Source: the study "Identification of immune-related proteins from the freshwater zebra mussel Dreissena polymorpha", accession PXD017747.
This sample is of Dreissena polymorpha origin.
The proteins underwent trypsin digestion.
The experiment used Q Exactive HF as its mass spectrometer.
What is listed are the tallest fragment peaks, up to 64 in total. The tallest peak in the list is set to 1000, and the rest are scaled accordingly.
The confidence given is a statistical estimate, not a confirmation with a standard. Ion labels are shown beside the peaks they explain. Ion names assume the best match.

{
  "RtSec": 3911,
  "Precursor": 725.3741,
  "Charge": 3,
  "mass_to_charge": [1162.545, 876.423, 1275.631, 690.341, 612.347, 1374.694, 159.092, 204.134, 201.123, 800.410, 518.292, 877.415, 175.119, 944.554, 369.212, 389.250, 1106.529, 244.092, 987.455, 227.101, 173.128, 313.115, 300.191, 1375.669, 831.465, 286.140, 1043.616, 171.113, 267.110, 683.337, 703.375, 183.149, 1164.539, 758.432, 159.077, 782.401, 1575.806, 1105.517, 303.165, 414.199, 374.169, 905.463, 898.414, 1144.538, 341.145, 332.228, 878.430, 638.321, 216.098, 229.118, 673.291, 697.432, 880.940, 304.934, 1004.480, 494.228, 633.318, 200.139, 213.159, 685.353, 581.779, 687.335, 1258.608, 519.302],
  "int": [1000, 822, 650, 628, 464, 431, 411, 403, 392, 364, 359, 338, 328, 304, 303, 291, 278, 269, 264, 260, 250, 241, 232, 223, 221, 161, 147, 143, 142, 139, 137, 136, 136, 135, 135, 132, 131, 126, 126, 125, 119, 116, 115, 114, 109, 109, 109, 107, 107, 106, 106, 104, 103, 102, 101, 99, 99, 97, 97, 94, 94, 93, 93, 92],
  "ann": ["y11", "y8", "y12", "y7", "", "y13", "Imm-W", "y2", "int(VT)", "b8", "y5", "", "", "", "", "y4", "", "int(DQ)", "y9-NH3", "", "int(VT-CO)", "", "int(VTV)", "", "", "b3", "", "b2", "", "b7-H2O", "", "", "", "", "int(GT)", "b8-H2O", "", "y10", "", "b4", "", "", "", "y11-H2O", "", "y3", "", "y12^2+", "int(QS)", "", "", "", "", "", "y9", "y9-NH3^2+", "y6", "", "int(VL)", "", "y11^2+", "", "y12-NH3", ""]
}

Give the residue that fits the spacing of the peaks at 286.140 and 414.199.
The gap is 128.059, which matches glutamine (Q), residue mass 128.059.

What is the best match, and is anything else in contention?
IGDQSVTVVLGTQWGDEGKGK
Confidence in the match: 0.99

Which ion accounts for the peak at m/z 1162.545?
At m/z 1162.545 the ion is y11, which denotes the last 11 residues (GTQWGDEGKGK), charge 1+.

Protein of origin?
Adenylosuccinate synthetase (DPMN_101528, A0A9D4R8E1), residues 54 to 74 (other genes whose proteins hold it: 1).